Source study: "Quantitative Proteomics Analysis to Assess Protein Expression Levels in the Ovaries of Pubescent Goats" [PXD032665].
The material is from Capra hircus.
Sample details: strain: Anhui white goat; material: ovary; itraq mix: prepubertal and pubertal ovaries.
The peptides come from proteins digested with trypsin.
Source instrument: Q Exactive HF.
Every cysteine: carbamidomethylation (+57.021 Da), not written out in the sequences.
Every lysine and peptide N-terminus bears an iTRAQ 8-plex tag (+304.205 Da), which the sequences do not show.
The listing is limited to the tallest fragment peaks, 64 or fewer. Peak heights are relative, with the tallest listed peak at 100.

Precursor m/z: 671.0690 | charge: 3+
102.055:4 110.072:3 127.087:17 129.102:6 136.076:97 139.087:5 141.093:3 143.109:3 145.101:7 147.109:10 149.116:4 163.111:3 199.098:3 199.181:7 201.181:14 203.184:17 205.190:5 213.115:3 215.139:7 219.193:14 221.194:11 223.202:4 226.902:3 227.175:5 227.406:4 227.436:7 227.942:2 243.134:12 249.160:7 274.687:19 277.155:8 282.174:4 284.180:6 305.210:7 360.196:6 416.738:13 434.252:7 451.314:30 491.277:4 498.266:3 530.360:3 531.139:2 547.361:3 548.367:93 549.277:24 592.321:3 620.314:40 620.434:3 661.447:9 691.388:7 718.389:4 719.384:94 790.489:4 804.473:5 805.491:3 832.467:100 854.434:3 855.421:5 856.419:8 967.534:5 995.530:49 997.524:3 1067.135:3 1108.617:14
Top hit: EDAVLYLLEIPK
Certainty: 0.99
Close rivals: none close
Theoretical neutral mass: 2010.1863 Da | Intensity explained: 74% | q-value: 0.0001 | Observed mass: 2010.185 Da
Labelled peaks:
102.055 → imm. E
136.076 → imm. Y
199.181 → internal-LL-CO
215.139 → internal-LE-CO
227.175 → internal-LL
243.134 → internal-LE
274.687 → y2++
277.155 → internal-LY
305.210 → whole tag
434.252 → b1
451.314 → y1
548.367 → y2
549.277 → b2
592.321 → a3
620.314 → b3
661.447 → y3
691.388 → a4
719.384 → b4
790.489 → y4
804.473 → a5
832.467 → b5
967.534 → a6
995.530 → b6
1108.617 → b7